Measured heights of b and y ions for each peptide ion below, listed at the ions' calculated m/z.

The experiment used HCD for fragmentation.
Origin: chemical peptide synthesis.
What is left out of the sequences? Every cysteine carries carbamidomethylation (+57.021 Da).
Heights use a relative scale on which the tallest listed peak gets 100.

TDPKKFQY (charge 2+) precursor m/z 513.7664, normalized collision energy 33
<peaks>
182.081(10%) = y1
217.082(17%) = b2
310.140(2%) = y2
405.729(100%) = y6^2+
457.208(1%) = y3
463.243(3%) = y7^2+
585.303(9%) = y4
713.398(12%) = y5
810.451(23%) = y6
</peaks>

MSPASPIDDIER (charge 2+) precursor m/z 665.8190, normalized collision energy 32
<peaks>
175.119(8%) = y1
219.080(10%) = b2
304.162(2%) = y2
316.133(2%) = b3
387.170(3%) = b4
417.246(11%) = y3
429.222(18%) = y7^2+
472.738(15%) = y8^2+
474.202(2%) = b5
532.273(13%) = y4
556.783(50%) = y10^2+
600.299(4%) = y11^2+
647.299(14%) = y5
760.384(10%) = y6
857.436(100%) = y7
944.468(56%) = y8
1015.505(26%) = y9
1112.558(23%) = y10
1199.590(4%) = y11
</peaks>

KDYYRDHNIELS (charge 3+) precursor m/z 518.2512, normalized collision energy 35
<peaks>
106.050(36%) = y1
110.071(6%) = imm(H)
219.134(19%) = y2
244.129(6%) = b2
407.193(2%) = b3
489.725(21%) = b7^2+
546.747(100%) = b8^2+
603.289(43%) = b9^2+
667.810(57%) = b10^2+
724.352(4%) = b11^2+
841.384(4%) = b6
978.443(3%) = b7
1092.486(3%) = b8
</peaks>

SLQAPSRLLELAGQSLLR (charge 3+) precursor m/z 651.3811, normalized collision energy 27
<peaks>
175.119(5%) = y1
201.123(21%) = b2
288.203(4%) = y2
308.692(1%) = y5^2+
329.182(24%) = b3
337.203(1%) = y6^2+
370.706(1%) = b7^2+
372.722(3%) = y7^2+
400.219(16%) = b4
401.287(3%) = y3
427.248(3%) = b8^2+
429.264(4%) = y8^2+
483.790(3%) = b9^2+
488.319(12%) = y4
548.311(18%) = b10^2+
604.854(15%) = b11^2+
616.378(9%) = y5
640.372(7%) = b12^2+
668.883(1%) = b13^2+
673.399(65%) = y6
728.436(2%) = y13^2+
740.405(1%) = b7
744.436(32%) = y7
776.962(100%) = y14^2+
812.481(76%) = y15^2+
853.489(4%) = b8
857.520(11%) = y8
876.510(59%) = y16^2+
966.573(4%) = b9
986.563(9%) = y9
1095.616(16%) = b10
1208.700(3%) = b11
1279.737(1%) = b12
</peaks>

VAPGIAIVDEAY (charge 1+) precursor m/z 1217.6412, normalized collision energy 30
<peaks>
171.113(5%) = b2
182.081(3%) = y1
253.118(7%) = y2
268.166(100%) = b3
325.187(21%) = b4
438.271(52%) = b5
497.188(4%) = y4
509.308(92%) = b6
596.256(3%) = y5
622.392(72%) = b7
721.461(19%) = b8
836.488(5%) = b9
965.530(14%) = b10
1036.567(4%) = b11
1047.536(61%) = y10
</peaks>

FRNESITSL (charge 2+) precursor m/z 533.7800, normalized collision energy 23
<peaks>
132.102(19%) = y1
219.134(89%) = y2
304.177(1%) = b2
320.182(33%) = y3
374.193(3%) = b6^2+
424.717(18%) = b7^2+
433.266(2%) = y4
468.233(14%) = b8^2+
547.262(4%) = b4
634.294(12%) = b5
747.378(83%) = b6
848.426(100%) = b7
935.458(32%) = b8
</peaks>

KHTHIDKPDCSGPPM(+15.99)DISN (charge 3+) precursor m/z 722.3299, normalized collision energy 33
<peaks>
133.061(67%) = y1
220.093(100%) = y2
266.161(17%) = b2
309.180(1%) = b5^2+
333.177(2%) = y3
366.693(2%) = b6^2+
367.209(7%) = b3
430.741(3%) = b7^2+
448.204(2%) = y4
504.268(8%) = b4
536.780(4%) = b9^2+
616.796(3%) = b10^2+
617.352(10%) = b5
660.312(4%) = b11^2+
688.822(37%) = b12^2+
732.379(16%) = b6
737.349(24%) = b13^2+
785.875(6%) = b14^2+
789.345(2%) = y7
859.393(11%) = b15^2+
860.474(7%) = b7
899.890(1%) = y16^2+
916.906(43%) = b16^2+
1016.964(3%) = b18^2+
1072.553(2%) = b9
1376.638(2%) = b12
</peaks>

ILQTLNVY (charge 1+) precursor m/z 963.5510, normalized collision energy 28
<peaks>
227.175(16%) = b2
281.150(5%) = y2
355.234(54%) = b3
395.193(9%) = y3
456.282(80%) = b4
508.277(10%) = y4
569.366(33%) = b5
683.409(51%) = b6
782.477(100%) = b7
</peaks>

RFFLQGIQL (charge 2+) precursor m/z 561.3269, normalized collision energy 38
<peaks>
132.102(13%) = y1
260.160(8%) = y2
282.668(2%) = b4^2+
304.177(2%) = b2
346.698(4%) = b5^2+
375.208(4%) = b6^2+
451.245(15%) = b3
564.329(26%) = b4
692.388(21%) = b5
749.409(100%) = b6
818.477(4%) = y7
862.493(23%) = b7
990.552(6%) = b8
</peaks>

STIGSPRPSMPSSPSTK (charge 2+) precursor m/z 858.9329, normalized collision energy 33
<peaks>
147.113(19%) = y1
189.087(13%) = b2
248.160(39%) = y2
302.171(2%) = b3
335.193(10%) = y3
359.193(4%) = b4
432.245(100%) = y4
446.225(2%) = b5
507.755(3%) = b10^2+
519.277(17%) = y5
599.798(2%) = b12^2+
606.309(2%) = y6
636.324(12%) = y12^2+
643.314(2%) = b13^2+
679.840(9%) = y13^2+
691.840(3%) = b14^2+
699.378(14%) = b7
703.362(38%) = y7
708.351(20%) = y14^2+
735.356(3%) = b15^2+
764.893(24%) = y15^2+
785.880(2%) = b16^2+
815.417(6%) = y16^2+
834.403(4%) = y8
883.463(5%) = b9
1014.504(46%) = b10
1018.487(12%) = y10
1111.556(3%) = b11
1198.589(20%) = b12
1271.641(17%) = y12
1285.620(81%) = b13
1358.673(3%) = y13
1415.695(16%) = y14
1469.705(18%) = b15
1528.779(2%) = y15
1570.753(9%) = b16
</peaks>